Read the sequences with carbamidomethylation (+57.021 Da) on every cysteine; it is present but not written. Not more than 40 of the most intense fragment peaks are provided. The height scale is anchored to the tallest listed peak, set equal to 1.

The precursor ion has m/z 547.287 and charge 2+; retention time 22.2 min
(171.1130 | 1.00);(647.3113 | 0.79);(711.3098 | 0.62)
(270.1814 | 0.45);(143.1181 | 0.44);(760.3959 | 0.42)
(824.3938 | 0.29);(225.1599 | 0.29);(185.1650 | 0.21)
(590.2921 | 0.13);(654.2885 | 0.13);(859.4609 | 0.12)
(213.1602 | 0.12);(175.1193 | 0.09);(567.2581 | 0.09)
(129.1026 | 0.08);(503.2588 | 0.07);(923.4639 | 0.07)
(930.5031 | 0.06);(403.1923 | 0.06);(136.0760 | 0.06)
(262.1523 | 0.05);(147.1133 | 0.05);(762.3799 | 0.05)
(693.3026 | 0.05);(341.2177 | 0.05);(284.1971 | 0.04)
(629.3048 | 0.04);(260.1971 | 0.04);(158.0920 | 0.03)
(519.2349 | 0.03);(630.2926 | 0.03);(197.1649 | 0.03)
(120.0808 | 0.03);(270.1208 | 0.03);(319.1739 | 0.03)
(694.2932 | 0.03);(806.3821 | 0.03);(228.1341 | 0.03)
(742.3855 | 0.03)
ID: VAVLGSGTM(+15.99)SR
ID confidence: 99%
Alternatives: nothing close
Mods: oxidation on M9
Explained intensity: 85%
Bonds covered: 7 of 10
Measured neutral mass: 1092.559 Da
Specificity: one end was not made by the enzyme
Order taken from the database: V1-A2, G7-M9
Identified fragments:
143.1181	a2
158.0920	y1-17
171.1130	b2
175.1193	y1
185.1650	VL-28 internal
213.1602	VL internal
262.1523	y2
270.1814	b3
284.1971	AVL internal
341.2177	AVLG internal
503.2588	y5-64
567.2581	y5
590.2921	y6-64
647.3113	y7-64
654.2885	y6
693.3026	y7-18
711.3098	y7
760.3959	y8-64
806.3821	y8-18
824.3938	y8
859.4609	y9-64
923.4639	y9
930.5031	y10-64

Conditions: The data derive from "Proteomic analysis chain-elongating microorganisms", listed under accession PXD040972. Conditions of this sample: organism: Clostridium kluyveri-dominated enrichment culture; material: cell pellet; medium: mineral medium. Digestion of the proteins employed trypsin. Note that the data were acquired on Q Exactive with HCD fragmentation.